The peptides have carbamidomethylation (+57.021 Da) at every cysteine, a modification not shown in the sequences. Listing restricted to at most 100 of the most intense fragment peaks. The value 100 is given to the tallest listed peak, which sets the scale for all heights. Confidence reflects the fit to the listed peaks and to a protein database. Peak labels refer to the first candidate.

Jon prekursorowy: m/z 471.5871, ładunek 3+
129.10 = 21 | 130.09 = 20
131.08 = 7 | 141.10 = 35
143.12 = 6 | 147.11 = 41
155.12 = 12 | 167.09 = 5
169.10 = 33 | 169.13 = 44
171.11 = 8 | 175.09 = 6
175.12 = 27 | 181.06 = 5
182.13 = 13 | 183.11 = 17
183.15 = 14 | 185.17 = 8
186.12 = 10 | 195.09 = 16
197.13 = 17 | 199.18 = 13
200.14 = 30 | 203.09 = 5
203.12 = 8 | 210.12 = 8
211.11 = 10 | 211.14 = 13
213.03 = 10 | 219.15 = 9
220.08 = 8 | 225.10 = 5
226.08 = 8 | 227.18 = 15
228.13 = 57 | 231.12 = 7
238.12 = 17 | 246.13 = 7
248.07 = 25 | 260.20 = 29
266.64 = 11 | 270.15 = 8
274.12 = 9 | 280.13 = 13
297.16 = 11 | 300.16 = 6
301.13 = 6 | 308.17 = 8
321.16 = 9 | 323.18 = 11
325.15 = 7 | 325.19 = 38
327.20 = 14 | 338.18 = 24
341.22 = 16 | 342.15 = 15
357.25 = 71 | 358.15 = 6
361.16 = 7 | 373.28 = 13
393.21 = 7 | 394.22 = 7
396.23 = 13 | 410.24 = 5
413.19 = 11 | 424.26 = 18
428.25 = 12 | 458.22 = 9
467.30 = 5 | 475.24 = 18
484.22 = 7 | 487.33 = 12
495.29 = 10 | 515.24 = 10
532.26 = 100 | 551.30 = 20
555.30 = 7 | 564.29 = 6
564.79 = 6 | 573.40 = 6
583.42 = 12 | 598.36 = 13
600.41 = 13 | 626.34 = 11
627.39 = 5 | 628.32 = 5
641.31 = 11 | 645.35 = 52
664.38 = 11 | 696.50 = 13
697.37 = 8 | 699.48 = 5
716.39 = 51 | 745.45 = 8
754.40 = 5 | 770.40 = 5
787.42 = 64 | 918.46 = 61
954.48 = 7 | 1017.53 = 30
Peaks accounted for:
175.12,y1 +R
338.18,y2 +Y
475.24,y3 +H
238.12,y3^2+
532.26,y4 +G
266.64,y4^2+
645.35,y5 +L
323.18,y5^2+
716.39,y6 +A
787.42,y7 +A
394.22,y7^2+
918.46,y8 +M
1017.53,y9 +V
169.10,b2 +AP
396.23,b4 +VQ
495.29,b5 +V
626.34,b6 +M
697.37,b7 +A
321.16,y2-17
458.22,y3-17
515.24,y4-17
628.32,y5-17
770.40,y7-17
564.79,y10-17^2+
141.10,a2
467.30,a5
274.12,int(MAA)
308.17,int(LGH)
325.19,int(PVQ)
327.20,int(VQV)
358.15,int(GHY)
424.26,int(PVQV)
555.30,int(PVQVM)
Top hit: APVQVMAALGHYR - 98%
Modified residues: none
Elemental formula: C63H101N19O16S
Share of listed intensity explained: 45%
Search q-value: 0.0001
Protein match: Hep/Hag repeat protein (HMPREF0397_0351, D5RAW6)
Species: Fusobacterium nucleatum

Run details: The sample analysed here came from Fusobacterium nucleatum subsp. nucleatum ATCC 23726. Sample details: strain: ATCC 23726; material: cells; genome: NZ_CP028109.1. Digestion: trypsin. Fragmentation: HCD; instrument: Orbitrap Fusion.